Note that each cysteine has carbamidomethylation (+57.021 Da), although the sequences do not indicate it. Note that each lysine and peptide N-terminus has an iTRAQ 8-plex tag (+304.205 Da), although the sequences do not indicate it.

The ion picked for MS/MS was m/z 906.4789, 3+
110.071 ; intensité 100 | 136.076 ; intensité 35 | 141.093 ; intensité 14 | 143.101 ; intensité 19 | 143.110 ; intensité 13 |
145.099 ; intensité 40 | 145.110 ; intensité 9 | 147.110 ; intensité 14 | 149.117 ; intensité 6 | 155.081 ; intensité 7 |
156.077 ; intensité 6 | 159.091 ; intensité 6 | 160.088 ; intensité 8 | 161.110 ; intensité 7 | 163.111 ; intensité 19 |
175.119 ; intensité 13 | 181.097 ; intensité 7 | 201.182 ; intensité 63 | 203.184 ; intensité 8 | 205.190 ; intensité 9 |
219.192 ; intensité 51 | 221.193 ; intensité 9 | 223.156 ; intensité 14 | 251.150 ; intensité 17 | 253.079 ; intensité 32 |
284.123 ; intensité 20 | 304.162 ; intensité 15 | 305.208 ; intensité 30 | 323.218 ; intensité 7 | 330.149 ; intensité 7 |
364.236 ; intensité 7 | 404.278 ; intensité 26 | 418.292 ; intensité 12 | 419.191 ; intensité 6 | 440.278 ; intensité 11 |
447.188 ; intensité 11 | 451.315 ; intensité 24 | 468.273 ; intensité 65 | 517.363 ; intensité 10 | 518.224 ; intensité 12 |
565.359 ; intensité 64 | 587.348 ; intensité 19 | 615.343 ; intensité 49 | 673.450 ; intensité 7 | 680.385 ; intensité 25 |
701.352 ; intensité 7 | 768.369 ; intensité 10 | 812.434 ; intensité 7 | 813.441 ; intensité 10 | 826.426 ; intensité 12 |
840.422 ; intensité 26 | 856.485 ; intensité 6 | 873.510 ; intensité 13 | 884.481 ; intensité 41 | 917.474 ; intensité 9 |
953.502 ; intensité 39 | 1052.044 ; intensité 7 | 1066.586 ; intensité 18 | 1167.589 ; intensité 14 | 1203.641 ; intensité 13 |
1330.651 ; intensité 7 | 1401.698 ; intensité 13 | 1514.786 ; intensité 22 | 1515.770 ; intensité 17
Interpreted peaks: 110.071 (immonium H), 136.076 (immonium Y), 155.081 (int PG), 223.156 (int LH-CO), 251.150 (int LH), 284.123 (int PGE), 364.236 (int LHI), 440.278 (a1), 447.188 (int PGEY), 451.315 (y1), 468.273 (b1), 518.224 (int PGEYA), 565.359 (y2), 587.348 (a2), 615.343 (b2), 680.385 (y3), 813.441 (b4), 826.426 (b12²⁺), 840.422 (y4), 856.485 (a5), 884.481 (b5), 917.474 (y13²⁺), 953.502 (y5), 1052.044 (y16²⁺), 1066.586 (y6), 1167.589 (b8), 1203.641 (y7), 1330.651 (b9), 1401.698 (b10), 1514.786 (b11)
Hits: {"YFPTAPGEYALHILCN[Deamidated]NK": "99%"}
PTMs: deamidation on N16; Molecular formula: C111[13C]14H189N29[15N]2O34S; Measured neutral mass: 2716.415 Da

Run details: Sample: Penaeus vannamei. Proteins were digested with trypsin. Instrument for these spectra: Q Exactive HF.